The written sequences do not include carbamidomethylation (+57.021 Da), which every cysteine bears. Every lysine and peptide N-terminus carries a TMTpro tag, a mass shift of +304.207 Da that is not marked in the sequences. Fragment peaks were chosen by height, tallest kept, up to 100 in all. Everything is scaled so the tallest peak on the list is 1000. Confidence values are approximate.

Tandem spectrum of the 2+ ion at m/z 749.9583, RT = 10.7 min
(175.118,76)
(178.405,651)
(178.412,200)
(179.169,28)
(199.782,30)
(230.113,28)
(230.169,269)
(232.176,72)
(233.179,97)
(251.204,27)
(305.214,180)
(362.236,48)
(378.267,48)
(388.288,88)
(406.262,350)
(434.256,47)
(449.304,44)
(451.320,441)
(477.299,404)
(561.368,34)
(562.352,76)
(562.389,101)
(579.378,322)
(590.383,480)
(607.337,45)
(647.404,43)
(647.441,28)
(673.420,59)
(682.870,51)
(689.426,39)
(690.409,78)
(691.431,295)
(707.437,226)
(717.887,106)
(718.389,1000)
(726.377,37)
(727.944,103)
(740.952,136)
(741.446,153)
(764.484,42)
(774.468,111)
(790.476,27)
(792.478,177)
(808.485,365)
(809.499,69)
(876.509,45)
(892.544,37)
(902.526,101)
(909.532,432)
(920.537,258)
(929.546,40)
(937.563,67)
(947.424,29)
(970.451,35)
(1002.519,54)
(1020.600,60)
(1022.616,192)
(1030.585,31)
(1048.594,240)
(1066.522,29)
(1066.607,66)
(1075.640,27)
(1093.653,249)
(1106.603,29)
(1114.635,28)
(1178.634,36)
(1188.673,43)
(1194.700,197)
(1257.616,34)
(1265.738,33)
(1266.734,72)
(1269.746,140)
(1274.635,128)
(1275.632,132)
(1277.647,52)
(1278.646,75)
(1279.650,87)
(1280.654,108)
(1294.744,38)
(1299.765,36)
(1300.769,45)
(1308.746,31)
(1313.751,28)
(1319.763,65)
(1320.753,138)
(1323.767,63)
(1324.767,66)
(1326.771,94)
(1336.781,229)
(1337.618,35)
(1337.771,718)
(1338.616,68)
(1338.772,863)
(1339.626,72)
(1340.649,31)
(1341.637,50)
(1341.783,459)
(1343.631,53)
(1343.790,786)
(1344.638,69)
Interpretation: TALTTQQK
Match probability: 99%
Mods: only the fixed ones; Formula: C53[13C]14H117N13[15N]4O20; Calculated monoisotopic mass: 1497.9012 Da; Precursor mass error: +0.6 ppm; Share of listed intensity explained: 40%; Observed mass: 1497.902 Da; Order taken from the database: none
Identified fragments:
305.214,intact tag
378.267,a1
406.262,b1
449.304,a2
451.320,y1
477.299,b2
561.368,y2-H2O
562.352,y2-NH3
562.389,a3
579.378,y2
590.383,b3
673.420,b4-H2O
689.426,y3-H2O
690.409,y3-NH3
691.431,b4
707.437,y3
740.952,precursor-H2O²⁺
741.446,precursor-NH3²⁺
764.484,a5
774.468,b5-H2O
790.476,y4-H2O
792.478,b5
808.485,y4
892.544,a6
902.526,b6-H2O
909.532,y5
920.537,b6
1020.600,a7
1022.616,y6
1030.585,b7-H2O
1048.594,b7
1075.640,y7-H2O
1093.653,y7

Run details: The sample was taken from Homo sapiens. The digest was prepared with trypsin. Acquisition details: instrument Orbitrap Fusion Lumos, fragmentation HCD.